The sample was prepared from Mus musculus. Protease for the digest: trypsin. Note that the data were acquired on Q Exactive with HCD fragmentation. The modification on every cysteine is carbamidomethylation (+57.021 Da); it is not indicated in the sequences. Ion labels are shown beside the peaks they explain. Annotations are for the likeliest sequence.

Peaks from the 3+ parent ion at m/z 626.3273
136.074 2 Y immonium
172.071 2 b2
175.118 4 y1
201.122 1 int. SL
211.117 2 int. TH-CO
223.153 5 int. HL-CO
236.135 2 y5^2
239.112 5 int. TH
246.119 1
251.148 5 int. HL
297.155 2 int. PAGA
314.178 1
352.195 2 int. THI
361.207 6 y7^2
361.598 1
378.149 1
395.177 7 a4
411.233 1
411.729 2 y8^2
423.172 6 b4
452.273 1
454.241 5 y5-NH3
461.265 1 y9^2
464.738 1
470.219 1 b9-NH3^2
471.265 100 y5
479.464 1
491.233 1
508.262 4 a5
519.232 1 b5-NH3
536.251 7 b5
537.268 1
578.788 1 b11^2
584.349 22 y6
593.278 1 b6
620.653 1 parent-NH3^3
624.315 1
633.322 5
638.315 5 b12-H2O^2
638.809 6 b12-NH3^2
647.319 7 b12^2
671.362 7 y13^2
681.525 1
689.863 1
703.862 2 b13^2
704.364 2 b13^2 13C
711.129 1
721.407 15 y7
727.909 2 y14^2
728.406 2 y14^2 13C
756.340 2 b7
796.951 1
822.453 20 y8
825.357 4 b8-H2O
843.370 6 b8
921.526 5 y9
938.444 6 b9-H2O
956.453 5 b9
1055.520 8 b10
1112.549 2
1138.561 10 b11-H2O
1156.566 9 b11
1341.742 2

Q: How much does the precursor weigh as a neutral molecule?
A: M = (m/z − 1.00728) × 3 = 1875.960 Da.

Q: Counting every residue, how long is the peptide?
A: Peptide length = 18 residues.

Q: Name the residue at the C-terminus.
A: It is arginine (R).

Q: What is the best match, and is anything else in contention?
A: {"GNNHLGYSLVTHIPAGAR": "99%"}

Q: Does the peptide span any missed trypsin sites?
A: The peptide contains none.

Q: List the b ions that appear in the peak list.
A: b2, b4, b5, b6, b7, b8, b9, b10, b11, b12 and b13.

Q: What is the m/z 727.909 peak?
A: The ion observed at m/z 727.909 is y14^2. It represents the last 14 residues (LGYSLVTHIPAGAR), charge 2+.